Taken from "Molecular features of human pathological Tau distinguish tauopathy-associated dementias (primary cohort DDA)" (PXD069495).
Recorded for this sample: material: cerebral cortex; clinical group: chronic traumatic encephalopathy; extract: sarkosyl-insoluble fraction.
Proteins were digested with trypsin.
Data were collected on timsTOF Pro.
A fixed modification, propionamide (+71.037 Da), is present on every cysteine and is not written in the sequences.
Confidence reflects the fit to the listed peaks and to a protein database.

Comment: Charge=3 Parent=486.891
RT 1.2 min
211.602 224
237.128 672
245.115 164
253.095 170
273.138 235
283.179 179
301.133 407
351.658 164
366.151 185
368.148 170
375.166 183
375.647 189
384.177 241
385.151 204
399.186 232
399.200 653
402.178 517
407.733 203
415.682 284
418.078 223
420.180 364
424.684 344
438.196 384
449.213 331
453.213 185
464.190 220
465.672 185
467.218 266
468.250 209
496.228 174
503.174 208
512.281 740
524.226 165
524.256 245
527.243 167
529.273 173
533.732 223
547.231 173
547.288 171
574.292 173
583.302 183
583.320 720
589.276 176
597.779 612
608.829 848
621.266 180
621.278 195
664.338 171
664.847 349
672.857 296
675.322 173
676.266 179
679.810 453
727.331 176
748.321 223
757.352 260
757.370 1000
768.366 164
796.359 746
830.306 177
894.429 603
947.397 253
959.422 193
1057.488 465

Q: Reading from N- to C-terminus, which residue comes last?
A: Lysine, symbol K.

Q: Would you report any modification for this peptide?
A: Modifications to report: none.

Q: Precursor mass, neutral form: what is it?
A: 1457.651 Da, found by subtracting 1.00728 from the m/z and multiplying the difference by 3.

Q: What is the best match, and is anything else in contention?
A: TYHYHCALHDK
Confidence: confident, 99%

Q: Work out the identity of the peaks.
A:
| m/z | ion |
|---|---|
| 237.128 | a2 |
| 245.115 | y2-17 |
| 351.658 | b5(2+) |
| 399.200 | y3 |
| 402.178 | b3 |
| 453.213 | y10(3+) |
| 512.281 | y4 |
| 547.231 | b4-18 |
| 583.320 | y5 |
| 597.779 | y9(2+) |
| 757.370 | y6 |
| 894.429 | y7 |
| 947.397 | b7 |
| 1057.488 | y8 |